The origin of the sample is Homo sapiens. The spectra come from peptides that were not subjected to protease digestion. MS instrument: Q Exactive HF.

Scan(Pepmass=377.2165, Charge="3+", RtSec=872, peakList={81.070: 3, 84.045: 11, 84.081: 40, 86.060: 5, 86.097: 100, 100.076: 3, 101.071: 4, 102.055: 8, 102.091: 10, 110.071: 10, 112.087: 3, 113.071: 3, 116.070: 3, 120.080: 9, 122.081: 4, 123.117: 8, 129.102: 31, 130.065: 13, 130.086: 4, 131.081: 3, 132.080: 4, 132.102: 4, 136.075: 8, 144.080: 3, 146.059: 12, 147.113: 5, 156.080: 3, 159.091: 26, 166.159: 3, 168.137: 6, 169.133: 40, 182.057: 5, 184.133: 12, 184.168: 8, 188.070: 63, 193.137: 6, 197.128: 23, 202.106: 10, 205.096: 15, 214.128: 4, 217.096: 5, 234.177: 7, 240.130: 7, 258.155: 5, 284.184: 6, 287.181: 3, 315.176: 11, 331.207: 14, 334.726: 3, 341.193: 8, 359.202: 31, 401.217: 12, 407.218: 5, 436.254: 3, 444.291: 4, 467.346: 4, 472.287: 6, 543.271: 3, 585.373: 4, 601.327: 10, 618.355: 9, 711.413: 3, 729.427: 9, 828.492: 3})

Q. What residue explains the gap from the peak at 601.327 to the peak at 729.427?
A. The observed gap, 128.100, agrees with the residue mass of lysine (K), 128.095.

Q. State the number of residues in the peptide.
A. 9 residues.

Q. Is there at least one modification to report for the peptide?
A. The answer is no.

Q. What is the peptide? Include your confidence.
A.
1. RTTIEKPVW | 99%

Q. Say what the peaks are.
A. 84.045 = immonium E-H2O, 84.081 = immonium K-NH3, 86.097 = immonium L/I, 102.055 = immonium E, 112.087 = immonium R-NH3, 159.091 = immonium W, 205.096 = y1, 258.155 = b2, 331.207 = a3, 341.193 = b3-H2O, 359.202 = b3, 401.217 = y3, 444.291 = a4, 472.287 = b4, 601.327 = b5, 711.413 = b6-H2O, 729.427 = b6